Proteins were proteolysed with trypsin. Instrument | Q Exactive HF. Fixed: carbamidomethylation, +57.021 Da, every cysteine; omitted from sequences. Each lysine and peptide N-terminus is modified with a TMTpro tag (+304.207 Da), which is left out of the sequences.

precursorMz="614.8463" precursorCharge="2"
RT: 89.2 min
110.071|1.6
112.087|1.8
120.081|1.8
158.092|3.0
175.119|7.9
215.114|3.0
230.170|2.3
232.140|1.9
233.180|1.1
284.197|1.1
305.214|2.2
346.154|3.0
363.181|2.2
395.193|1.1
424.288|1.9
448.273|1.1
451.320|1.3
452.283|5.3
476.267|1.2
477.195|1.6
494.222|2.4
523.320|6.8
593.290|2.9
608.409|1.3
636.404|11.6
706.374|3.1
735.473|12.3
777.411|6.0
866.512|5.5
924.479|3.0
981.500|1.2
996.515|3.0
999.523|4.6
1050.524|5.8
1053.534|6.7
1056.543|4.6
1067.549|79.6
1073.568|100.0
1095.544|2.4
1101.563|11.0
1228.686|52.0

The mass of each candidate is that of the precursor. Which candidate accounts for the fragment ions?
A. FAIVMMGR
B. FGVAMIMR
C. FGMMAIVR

A (FAIVMMGR). Count the b and y ions that match: 12 for A, 3 for B and 3 for C.

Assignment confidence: high, 99%
Ion assignments: imm. R-NH3 112.09, imm. F 120.08, y1-NH3 158.09, y1 175.12, y2-NH3 215.11, y2 232.14, AIV internal 284.20, cleaved tag 305.21, y3-NH3 346.15, y3 363.18, a1 424.29, b1 452.28, y4-NH3 477.20, y4 494.22, b2 523.32, y5 593.29, a3 608.41, b3 636.40, y6 706.37, b4 735.47, y7 777.41, b5 866.51, precursor 1228.69